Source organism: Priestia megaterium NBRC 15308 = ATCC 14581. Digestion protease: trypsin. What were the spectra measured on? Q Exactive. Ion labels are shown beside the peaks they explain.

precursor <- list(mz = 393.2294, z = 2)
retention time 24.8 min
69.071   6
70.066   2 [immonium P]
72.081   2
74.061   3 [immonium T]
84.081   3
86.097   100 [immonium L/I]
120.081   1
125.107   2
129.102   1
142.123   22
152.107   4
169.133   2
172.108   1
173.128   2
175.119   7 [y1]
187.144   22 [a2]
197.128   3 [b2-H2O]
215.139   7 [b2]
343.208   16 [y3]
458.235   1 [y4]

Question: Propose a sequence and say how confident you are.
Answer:
1. ITIDPAR - firm, 98%

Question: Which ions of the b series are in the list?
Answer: b2.

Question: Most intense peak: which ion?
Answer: That's immonium L/I at m/z 86.097, in other words the immonium ion of leucine or isoleucine.

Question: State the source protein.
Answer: Malic enzyme, NAD binding domain protein (BG04_24, A0A0B6ADQ4), residues 391 to 397.